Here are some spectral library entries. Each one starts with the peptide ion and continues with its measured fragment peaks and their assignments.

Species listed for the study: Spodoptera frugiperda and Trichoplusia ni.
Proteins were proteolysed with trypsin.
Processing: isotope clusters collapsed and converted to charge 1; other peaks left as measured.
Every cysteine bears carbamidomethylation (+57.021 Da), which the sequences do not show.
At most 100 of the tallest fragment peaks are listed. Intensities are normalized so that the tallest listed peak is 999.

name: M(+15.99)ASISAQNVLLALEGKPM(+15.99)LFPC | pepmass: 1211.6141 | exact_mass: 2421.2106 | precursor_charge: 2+
m/z Intensity Annotation
111.044 97
113.060 22
120.081 35 imm F
129.102 97
131.070 55
133.086 629
135.090 40
137.060 82
147.065 43
147.113 37
155.070 48
155.082 44 b2-CH4SO
173.129 19
175.097 34
175.119 63
177.113 128
179.049 218 y1
181.097 38
185.128 46
186.123 68
191.085 136 a2
200.102 19
201.123 38
219.080 523 b2
242.113 21 b3-CH4SO
245.096 136
245.128 32
261.122 25
270.144 36 SIS-H2O internal
276.101 999 y2
288.101 328 b3-H2O
288.154 52 SIS internal
294.181 39
297.156 44 EGK-H2O internal
298.212 40 LLA internal
306.112 173 b3
315.167 51 EGK internal
327.203 39 NVL internal
341.180 72
358.180 174 PM(+15.99)L internal
359.141 30
373.189 53 KPM(+15.99) internal
375.204 23
391.201 43
401.184 155 b4-H2O
423.169 129 y3
427.255 22 LALE internal
428.161 54
436.192 21
441.254 87
446.171 21
477.252 112
482.235 21
483.221 66
488.217 58 b5-H2O
496.241 26
500.247 100
505.248 342 PM(+15.99)LF internal
511.322 20
513.266 26 b6-CH4SO
559.250 31 b6-H2O
569.352 26
595.320 38
596.308 20
613.329 54
626.369 73
633.341 36
672.336 52
682.346 21
690.363 147
716.342 92 y6-CH4SO
755.408 69
780.341 169 y6
785.430 19
801.380 47
819.400 121
854.439 33 b9-CH4SO
856.446 38
868.499 82
901.447 67
918.436 108 b9
932.494 57
939.525 81
965.449 97
986.491 28
1003.524 101
1030.511 49
1052.620 36
1094.507 56 y9
1116.603 38
1143.593 60 y10-CH4SO
1147.635 133
1148.621 54
1207.587 45 y10
1214.629 107 y11-CH4SO
1229.690 21
1278.622 69 y11
1327.704 41 y12-CH4SO
1391.704 29 y12
1504.792 35 y13
Estimated confidence: very strong

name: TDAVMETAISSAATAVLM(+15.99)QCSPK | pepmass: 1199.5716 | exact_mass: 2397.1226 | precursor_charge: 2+
m/z Intensity Annotation
120.081 91
129.102 78 y1-H2O
136.076 81
143.118 59 AV-CO internal
147.113 97 y1
171.113 88 AV internal
173.092 89 TA internal
175.119 118
201.086 94
213.087 61
217.082 331 b2
226.118 61
226.155 78 y2-H2O
244.166 268 y2
246.092 84
261.091 240 ME internal
276.101 62 M(+15.99)Q internal
286.140 167 DAV internal
288.119 999 b3
314.134 84
314.170 99 y3-NH3
331.198 269 y3
341.182 78
344.126 188 MET-H2O internal
359.156 67
359.193 243 a4
360.157 67 VME internal
362.139 193 MET internal
369.176 94 b4-H2O
371.157 80
387.187 479 b4
413.203 59
415.164 145
417.175 61
419.157 123
425.200 57
433.175 127 META internal
442.190 268
458.225 133
471.217 77
491.229 319 y4
500.210 72
514.230 69
518.221 154
527.234 76
541.261 228
546.253 70
548.202 61
559.273 61
570.289 62
601.274 105 y5-H2O
602.260 196 y5-NH3
619.286 354 y5
629.259 84 b6-H2O
647.272 173 b6
670.305 93
671.410 80
672.294 123
700.289 68
702.323 440 y6-CH4SO
712.297 60
720.299 65
730.306 177 b7-H2O
748.316 153 b7
766.319 352 y6
783.330 91
791.360 59 a8
801.342 453 b8-H2O
815.408 484 y7-CH4SO
819.358 283 b8
879.406 417 y7
914.467 328
932.431 123 b9
978.475 257 y8
985.517 310 y9-CH4SO
1049.515 240 y9
1086.561 343 y10-CH4SO
1150.560 312 y10
1157.599 410 y11-CH4SO
1189.667 260
1221.596 335 y11
1228.636 268 y12-CH4SO
1260.639 121
1292.635 256 y12
1315.668 416 y13-CH4SO
1324.638 66
1379.668 271 y13
1384.687 84
1402.698 939 y14-CH4SO
1466.698 745 y14
1515.785 387 y15-CH4SO
1528.759 111
1529.740 88
1579.763 124
1580.779 145
1586.814 107 y16-CH4SO
1587.846 77
1650.821 161 y16
1687.871 136 y17-CH4SO
1751.871 60 y17
Estimated confidence: very strong

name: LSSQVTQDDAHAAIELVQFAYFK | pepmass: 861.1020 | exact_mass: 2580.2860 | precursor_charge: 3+
m/z Intensity Annotation
110.072 711 imm H
120.081 880 imm F
129.066 167
129.102 599 y1-H2O
130.086 311 y1-NH3
136.076 749 imm Y
143.118 250
147.113 710 y1
155.118 173
156.077 311
157.134 133 AI-CO internal
171.113 394
173.129 696 a2
174.055 149
175.119 457
181.061 166
183.055 326
183.113 356 b2-H2O
185.129 152 AI internal
185.165 110 LV-CO internal
197.129 128
198.087 216 SQ-H2O internal
199.071 133
200.139 151 QV-CO internal
201.087 304
201.123 969 b2
204.134 130
209.104 246 AH internal
210.051 129
212.103 115 TQ-H2O internal
213.160 117 LV internal
215.138 112 IE-CO internal
216.098 999 SQ internal
228.134 279 QV internal
230.114 108 TQ internal
242.150 354
243.134 134 IE internal
244.094 151 QD internal
270.145 289 b3-H2O
276.137 155 QF internal
276.165 137
285.119 136 SSQ-H2O internal
287.170 138
294.181 874 y2
298.140 144
303.131 265 SSQ internal
305.181 167
315.168 221 SQV internal
339.203 104
347.171 194 QFA internal
371.195 100
382.177 115 FAY internal
388.228 144
393.216 125
398.203 209 b4-H2O
402.198 114 SSQV internal
410.239 96
416.216 241 b4
432.151 284
457.244 645 y3
460.148 248
480.244 146
515.279 95 b5
528.284 459 y4
546.300 864
571.325 438
640.273 160
645.368 423
668.262 212
675.352 396 y5
739.300 253
758.459 187
767.339 112
768.909 97 y13^2+
786.383 109 y6-NH3
803.413 457 y6
810.335 295
838.362 153
887.501 198
902.479 361 y7
923.422 200
970.530 320
1015.563 184 y8
1035.010 159
1035.532 156
1052.458 173
1101.572 699
1144.603 474 y9
1165.548 174
1165.569 568
1200.639 147
1257.698 388 y10
1264.620 492
1287.675 171
1328.721 486 y11
1330.740 98
1351.668 117
1399.753 578 y12
2067.032 554 y18
2166.090 325 y19
Estimated confidence: very strong